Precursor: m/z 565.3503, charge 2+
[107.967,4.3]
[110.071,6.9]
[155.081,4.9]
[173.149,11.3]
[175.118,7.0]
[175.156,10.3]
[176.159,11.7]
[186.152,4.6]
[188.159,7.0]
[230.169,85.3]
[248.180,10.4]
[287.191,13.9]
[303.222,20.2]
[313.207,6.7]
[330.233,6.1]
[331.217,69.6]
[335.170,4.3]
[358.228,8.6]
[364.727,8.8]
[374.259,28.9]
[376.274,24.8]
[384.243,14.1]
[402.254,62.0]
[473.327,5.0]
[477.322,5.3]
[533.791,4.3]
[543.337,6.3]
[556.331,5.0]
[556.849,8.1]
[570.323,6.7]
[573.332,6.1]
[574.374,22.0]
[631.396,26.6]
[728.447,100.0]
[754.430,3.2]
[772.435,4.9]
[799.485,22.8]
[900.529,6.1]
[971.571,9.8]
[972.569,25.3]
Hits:
* [+229.1629]-TAPGPTK[+229.1629]	99%
Modifications: a TMT 6/10/11-plex tag on the N-terminus and a TMT 6/10/11-plex tag on K7; Elemental formula: C45[13C]8H90N10[15N]2O14; Error: -4.3 ppm; Observed mass: 1128.686 Da
Peaks accounted for: 155.081 = internal PG, 230.169 = whole tag, 303.222 = a1, 331.217 = b1, 364.727 = y5^2, 374.259 = a2, 376.274 = y1, 384.243 = b2-18, 402.254 = b2, 477.322 = y2, 556.331 = b4, 574.374 = y3, 631.396 = y4, 728.447 = y5, 754.430 = b6, 799.485 = y6

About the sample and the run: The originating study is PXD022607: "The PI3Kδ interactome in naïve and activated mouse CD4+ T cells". This one is from Mus musculus. Sample details: material: CD4+ T cell blasts; extract: streptavidin affinity purification; mixed: p110δ-AviTag vs control pull-down, unstimulated vs TCR-stimulated. Enzyme: trypsin. The measurements used Q Exactive Plus as the mass spectrometer and HCD for fragmentation.